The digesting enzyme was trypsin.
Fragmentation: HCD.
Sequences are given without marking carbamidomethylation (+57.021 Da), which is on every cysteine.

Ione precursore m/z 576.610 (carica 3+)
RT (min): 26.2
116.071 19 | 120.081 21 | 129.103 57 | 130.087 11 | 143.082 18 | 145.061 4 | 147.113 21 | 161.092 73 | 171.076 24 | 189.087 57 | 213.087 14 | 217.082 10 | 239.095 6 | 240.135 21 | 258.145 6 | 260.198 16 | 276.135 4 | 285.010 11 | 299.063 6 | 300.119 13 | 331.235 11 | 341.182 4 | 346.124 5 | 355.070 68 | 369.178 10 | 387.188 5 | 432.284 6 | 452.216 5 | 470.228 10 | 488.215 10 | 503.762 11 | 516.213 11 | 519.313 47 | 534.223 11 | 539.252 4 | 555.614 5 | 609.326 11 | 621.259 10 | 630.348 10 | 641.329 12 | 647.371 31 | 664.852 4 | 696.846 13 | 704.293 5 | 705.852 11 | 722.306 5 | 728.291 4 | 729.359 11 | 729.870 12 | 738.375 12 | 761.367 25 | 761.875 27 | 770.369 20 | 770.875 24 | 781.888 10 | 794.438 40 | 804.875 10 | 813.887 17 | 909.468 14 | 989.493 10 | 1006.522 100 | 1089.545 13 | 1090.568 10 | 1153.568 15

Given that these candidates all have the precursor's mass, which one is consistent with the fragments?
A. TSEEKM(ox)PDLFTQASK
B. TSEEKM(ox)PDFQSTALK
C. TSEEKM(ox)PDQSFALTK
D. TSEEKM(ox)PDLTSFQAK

B
Tally of matched b and y ions: 13 for A, 17 for B, 13 for C and 13 for D.

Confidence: almost certain
Annotation: 1006.52 is y9, 161.09 is a2, 129.10 is y1-18, 189.09 is b2, 519.31 is y5, 794.44 is y7, 647.37 is y6, 761.88 is y13-18^2 isotope, 761.37 is y13-18^2, 171.08 is b2-18, 770.88 is y13^2 isotope, 240.14 is int EK-18, 147.11 is y1, 120.08 is immonium F, 770.37 is y13^2, 813.89 is y14^2, 260.20 is y2, 1153.57 is y10, 213.09 is int PD, 909.47 is y8, 696.85 is y12-18^2, 300.12 is b3-18, 738.38 is y13-64^2, 641.33 is y11^2, 130.09 is y1-17, 534.22 is int EEKM(ox), 331.24 is y3, 705.85 is y12^2, 503.76 is y9^2, 217.08 is int SE, 630.35 is y6-17, 488.22 is int KM(ox)PD, 369.18 is int EEK-18, 804.88 is y14-18^2, 781.89 is y14-64^2, 989.49 is y9-17, 258.15 is int EK, 432.28 is y4, 722.31 is b6, 387.19 is int EEK, 704.29 is b6-18, 346.12 is int SEE, 276.14 is int FQ